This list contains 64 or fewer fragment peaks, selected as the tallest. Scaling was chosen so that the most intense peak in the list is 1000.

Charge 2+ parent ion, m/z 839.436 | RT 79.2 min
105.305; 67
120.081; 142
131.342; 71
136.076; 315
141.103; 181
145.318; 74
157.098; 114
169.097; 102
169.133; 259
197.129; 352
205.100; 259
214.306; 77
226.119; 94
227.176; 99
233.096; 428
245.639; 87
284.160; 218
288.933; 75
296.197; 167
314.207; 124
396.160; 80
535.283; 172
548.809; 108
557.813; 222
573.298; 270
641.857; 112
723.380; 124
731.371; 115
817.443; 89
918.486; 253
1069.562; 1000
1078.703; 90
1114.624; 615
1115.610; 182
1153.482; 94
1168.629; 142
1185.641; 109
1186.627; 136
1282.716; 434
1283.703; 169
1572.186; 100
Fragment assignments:
* 817.44 = y(7)
* 918.49 = y(8) +T
* 1114.62 = y(10) +PV
* 557.81 = y(10)^2
* 1185.64 = y(11) +A
* 1282.72 = y(12) +P
* 641.86 = y(12)^2
* 723.38 = y(13)^2 +Y
* 233.10 = b(2) +TM
* 396.16 = b(3) +Y
* 548.81 = y(10)-H2O^2
* 1168.63 = y(11)-NH3
* 205.10 = a(2)
* 141.10 = internal PA-CO
* 169.10 = internal PA
* 169.13 = internal PV-CO
* 197.13 = internal PV
* 136.08 = imm Y
Leading candidate: TMYPAPVTSSVYLSR[Label:13C(6)] (confidence 90%)
Mods: a heavy SILAC label on R15 | Matched intensity: 53% | Cleavages seen: 6 of 14 | Protein match: Elongator complex protein 1 (ELP1, O95163) | Protein's organism: Homo sapiens | Neutral mass: 1676.857 Da

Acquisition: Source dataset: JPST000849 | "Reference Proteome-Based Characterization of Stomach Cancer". The sample comes from Homo sapiens. Quantitative proteomic characterization of stomach (gastric) cancer cell lines using a SILAC-labelled reference proteome as an internal standard. Several gastric cancer cell lines (SNU-1, SNU-5, SNU-16, MKN-45, MKN-74) were analysed with replicates and peptide fractionation. Recorded for this sample: strain: SNU-1; material: cells; health: stomach cancer; fraction: fraction 7. Cleavage enzyme: trypsin. Fragmentation by HCD; spectra measured on Q Exactive.